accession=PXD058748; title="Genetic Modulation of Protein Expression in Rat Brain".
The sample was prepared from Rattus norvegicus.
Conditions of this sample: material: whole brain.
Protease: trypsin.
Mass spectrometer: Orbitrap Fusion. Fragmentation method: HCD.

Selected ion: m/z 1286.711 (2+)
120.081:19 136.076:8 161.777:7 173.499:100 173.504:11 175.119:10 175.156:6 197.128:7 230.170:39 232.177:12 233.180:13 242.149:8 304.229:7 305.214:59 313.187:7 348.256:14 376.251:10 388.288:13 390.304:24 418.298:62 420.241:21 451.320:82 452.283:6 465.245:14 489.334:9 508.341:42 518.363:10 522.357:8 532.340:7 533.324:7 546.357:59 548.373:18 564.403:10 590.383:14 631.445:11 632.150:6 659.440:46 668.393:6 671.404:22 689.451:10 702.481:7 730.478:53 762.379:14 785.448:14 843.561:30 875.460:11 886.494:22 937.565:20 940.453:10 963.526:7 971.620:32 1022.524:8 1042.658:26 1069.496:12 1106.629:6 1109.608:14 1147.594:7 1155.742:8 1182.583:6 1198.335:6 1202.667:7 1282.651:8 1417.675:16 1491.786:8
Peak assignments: y1 451.320, y2 508.341, y3 671.404, y4 785.448, y5 886.494, y10 1417.675, b1 418.298, b2 546.357, b3 659.440, b4 730.478, b5 843.561, b6 971.620, b7 1042.658, b8 1155.742, a1 390.304, a2 518.363, a3 631.445, a4 702.481, internal QL 242.149, internal QLA 313.187, immonium Y 136.076, cleaved tag 305.214
Candidates, best first:
#1 [TMTpro]-LQLALQALGSEEETNYGK[TMTpro] (99%)
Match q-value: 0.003; Protein: PPFIA binding protein 1 (Ppfibp1, A0A8I6ATF2); Position in protein: 713-730; Order not shown by the fragments: G9-E13